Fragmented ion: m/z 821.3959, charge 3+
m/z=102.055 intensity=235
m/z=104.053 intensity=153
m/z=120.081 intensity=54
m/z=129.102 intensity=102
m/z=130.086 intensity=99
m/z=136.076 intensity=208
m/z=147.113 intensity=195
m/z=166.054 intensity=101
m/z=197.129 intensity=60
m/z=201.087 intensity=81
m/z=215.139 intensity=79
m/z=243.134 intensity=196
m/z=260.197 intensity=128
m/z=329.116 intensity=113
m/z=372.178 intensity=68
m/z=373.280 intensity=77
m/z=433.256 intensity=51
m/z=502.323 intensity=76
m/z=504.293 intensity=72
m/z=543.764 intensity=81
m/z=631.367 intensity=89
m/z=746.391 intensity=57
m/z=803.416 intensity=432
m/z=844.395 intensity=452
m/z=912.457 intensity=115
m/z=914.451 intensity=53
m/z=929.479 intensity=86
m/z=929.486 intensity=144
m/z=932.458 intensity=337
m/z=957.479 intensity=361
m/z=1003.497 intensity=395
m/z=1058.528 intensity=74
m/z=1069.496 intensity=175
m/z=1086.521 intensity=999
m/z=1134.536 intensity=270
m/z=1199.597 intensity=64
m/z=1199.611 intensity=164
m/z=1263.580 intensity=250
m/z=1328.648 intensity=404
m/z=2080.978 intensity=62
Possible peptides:
#1 RYLAEN[Ammonia-loss]NIEIEMAEGDEELLK (speculative, 35%)
#2 RYLAENN[Ammonia-loss]IEIEMAEGDEELLK (speculative, 35%)
Positional isomers that this scan does not fully resolve.
Observed mass: 2461.166 Da
Assignments under the best match: 147.11 -> y1 +K, 260.20 -> y2 +L, 373.28 -> y3 +L, 502.32 -> y4 +E, 631.37 -> y5 +E, 746.39 -> y6 +D, 803.42 -> y7 +G, 932.46 -> y8 +E, 1003.50 -> y9 +A, 1134.54 -> y10 +M, 1263.58 -> y11 +E, 433.26 -> b3 +RYL, 504.29 -> b4 +A, 844.40 -> b7 +EN[Ammonia-loss]N, 957.48 -> b8 +I, 1086.52 -> b9 +E, 543.76 -> b9²⁺, 1199.61 -> b10 +I, 1328.65 -> b11 +E, 129.10 -> y1-H2O, 130.09 -> y1-NH3, 914.45 -> y8-H2O, 1069.50 -> b9-NH3, 929.49 -> a8, 1058.53 -> a9, 201.09 -> int(AE), 215.14 -> int(IE-CO), 243.13 -> int(IE), 372.18 -> int(EIE), 102.06 -> Imm-E, 104.05 -> Imm-M, 136.08 -> Imm-Y

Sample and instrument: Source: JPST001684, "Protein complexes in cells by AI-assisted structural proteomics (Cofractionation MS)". The sample was obtained from Bacillus subtilis subsp. subtilis str. 168. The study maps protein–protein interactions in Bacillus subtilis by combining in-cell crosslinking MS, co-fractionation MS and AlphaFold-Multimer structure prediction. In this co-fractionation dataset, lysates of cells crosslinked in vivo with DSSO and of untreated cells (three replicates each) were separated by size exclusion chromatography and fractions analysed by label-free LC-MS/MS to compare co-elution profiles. The sample: strain: 168. Protease used: trypsin. The measurements were made on Q Exactive.